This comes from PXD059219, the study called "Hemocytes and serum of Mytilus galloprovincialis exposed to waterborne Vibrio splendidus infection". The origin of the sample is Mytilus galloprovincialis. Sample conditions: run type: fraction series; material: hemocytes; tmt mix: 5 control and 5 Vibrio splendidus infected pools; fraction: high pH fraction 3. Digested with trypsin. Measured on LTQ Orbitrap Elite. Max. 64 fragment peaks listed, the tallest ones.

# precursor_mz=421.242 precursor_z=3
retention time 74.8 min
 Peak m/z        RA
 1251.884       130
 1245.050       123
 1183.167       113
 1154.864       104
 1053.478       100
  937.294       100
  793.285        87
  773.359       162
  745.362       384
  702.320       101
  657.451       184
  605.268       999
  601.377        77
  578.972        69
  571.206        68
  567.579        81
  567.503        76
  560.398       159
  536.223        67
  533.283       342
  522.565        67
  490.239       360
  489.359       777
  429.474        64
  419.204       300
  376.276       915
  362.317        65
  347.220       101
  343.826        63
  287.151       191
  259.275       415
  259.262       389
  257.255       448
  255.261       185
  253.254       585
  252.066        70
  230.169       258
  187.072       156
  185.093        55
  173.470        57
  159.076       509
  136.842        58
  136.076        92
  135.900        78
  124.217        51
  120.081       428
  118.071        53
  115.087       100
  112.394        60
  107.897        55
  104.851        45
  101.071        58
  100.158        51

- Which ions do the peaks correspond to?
  605.268 -> b5; 376.276 -> y1; 489.359 -> y2; 159.076 -> a2; 120.081 -> immonium F; 745.362 -> a7; 490.239 -> b4; 419.204 -> internal FRD; 230.169 -> intact tag; 657.451 -> y4; 773.359 -> b7; 560.398 -> y3; 187.072 -> b2; 702.320 -> b6

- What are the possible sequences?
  {"DAFRDPALK[TMT6plex]": 0.99}

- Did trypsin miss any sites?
  Missed sites: 1, after R4.

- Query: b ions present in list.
  b2, b4, b5, b6 and b7.

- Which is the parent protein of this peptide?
  60S ribosomal protein L27 (MGAL_10B017705, A0A8B6CM15), residues 99 to 107.